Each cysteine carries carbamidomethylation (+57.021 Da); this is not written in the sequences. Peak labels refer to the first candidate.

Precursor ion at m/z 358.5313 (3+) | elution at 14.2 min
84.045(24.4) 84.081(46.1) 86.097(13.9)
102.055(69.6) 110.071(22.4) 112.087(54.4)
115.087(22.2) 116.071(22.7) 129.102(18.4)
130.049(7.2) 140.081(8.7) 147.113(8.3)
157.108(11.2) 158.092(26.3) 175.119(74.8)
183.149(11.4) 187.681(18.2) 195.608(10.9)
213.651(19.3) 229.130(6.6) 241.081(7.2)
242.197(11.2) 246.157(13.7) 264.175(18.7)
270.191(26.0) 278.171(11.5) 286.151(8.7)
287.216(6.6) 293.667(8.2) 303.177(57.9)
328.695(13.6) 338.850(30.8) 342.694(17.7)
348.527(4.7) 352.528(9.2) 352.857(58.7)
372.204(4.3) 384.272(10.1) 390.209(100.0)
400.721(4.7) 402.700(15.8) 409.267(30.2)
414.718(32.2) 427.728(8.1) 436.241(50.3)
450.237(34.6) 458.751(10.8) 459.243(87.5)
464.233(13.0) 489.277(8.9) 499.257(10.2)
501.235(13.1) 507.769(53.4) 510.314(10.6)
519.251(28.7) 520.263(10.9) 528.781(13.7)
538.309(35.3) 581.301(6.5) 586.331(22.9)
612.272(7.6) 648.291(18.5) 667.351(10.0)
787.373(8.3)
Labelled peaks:
| m/z | ion |
|---|---|
| 175.12 | y1 |
| 246.16 | y2 |
| 303.18 | y3 |
| 390.21 | y4 |
| 195.61 | y4²⁺ |
| 519.25 | y5 |
| 648.29 | y6 |
| 402.70 | y7²⁺ |
| 459.24 | y8²⁺ |
| 270.19 | b2 |
| 213.65 | b3²⁺ |
| 278.17 | b4²⁺ |
| 342.69 | b5²⁺ |
| 414.72 | b7²⁺ |
| 450.24 | b8²⁺ |
| 157.11 | y1-H2O |
| 158.09 | y1-NH3 |
| 229.13 | y2-NH3 |
| 286.15 | y3-NH3 |
| 501.24 | y5-H2O |
| 787.37 | y7-NH3 |
| 409.27 | b3-NH3 |
| 538.31 | b4-NH3 |
| 667.35 | b5-NH3 |
| 242.20 | a2 |
| 352.53 | precursor-H2O³⁺ |
| 352.86 | precursor-NH3³⁺ |
| 84.05 | imm. E-H2O |
| 86.10 | imm. L/I |
| 102.06 | imm. E |
| 112.09 | imm. R-NH3 |
Match: RIREESGAR (high, 99%)
Modifications: none
Chemical formula: C42H76N18O15
Calculated monoisotopic mass: 1072.5738 Da
Mass error: -1.6 ppm
Intensity explained: 64%
Protein: Poly(rC)-binding protein 1 (PCBP1, Q15365)
Measured neutral mass: 1072.572 Da
Order taken from the database: none

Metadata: The sample derives from Homo sapiens. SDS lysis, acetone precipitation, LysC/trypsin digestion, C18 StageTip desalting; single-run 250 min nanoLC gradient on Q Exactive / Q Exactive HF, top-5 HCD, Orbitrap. Sample details: material: high-grade serous ovarian tumour tissue; clinical group: high-grade serous ovarian cancer. The enzyme used for digestion was trypsin. Fragmentation technique: HCD.